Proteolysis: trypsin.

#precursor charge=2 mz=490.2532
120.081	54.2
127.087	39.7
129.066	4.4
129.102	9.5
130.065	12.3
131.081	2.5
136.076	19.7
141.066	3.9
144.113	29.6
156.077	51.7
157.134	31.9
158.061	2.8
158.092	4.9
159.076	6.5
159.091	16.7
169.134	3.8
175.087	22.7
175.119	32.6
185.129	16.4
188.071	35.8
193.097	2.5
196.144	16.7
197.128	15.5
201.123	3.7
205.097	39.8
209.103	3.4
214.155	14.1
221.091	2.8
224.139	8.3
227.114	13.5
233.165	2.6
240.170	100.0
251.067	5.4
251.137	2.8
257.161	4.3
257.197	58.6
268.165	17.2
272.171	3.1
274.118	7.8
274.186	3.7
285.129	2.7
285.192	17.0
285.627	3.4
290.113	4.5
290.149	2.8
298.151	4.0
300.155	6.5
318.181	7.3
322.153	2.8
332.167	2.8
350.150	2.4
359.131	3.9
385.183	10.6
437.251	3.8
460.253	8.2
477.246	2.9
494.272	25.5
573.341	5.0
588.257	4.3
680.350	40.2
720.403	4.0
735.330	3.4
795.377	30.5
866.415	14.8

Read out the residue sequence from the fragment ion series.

Precursor m/z 490.2532 at 2+ works out to 978.492 Da neutral mass.

Here is the y series, read from the C-terminus and starting from water plus a proton (19.018):
y1 175.119: +156.101 = R
y2 274.186: +99.067 = V
y3 437.251: +163.065 = Y
y4 494.272: +57.021 = G
y5 680.350: +186.078 = W
y6 795.377: +115.027 = D
y7 866.415: +71.038 = A
From: last y ion; to: whole peptide (MH+); difference: 113.08 = L/I

Series: b; read from: N-terminus; start: a proton (1.007):
b2 185.129: +184.122 = a gap that could be A + L/I
b3 300.155: +115.026 = D

For the matched peptide, LADWGYVR, the calculated mass is 978.492 Da. The steps do not tell L from I, so the letters chosen there are not shown by the ladders.

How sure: 99%
Fragment ions: Y immonium (136.076), a2 (157.134), y1-NH3 (158.092), W immonium (159.091), y1 (175.119), b2 (185.129), y2-NH3 (257.161), y2 (274.186), b3 (300.155), y5-NH3²⁺ (332.167), y3 (437.251), y4-NH3 (477.246), y4 (494.272), y5 (680.350), y6 (795.377), y7 (866.415)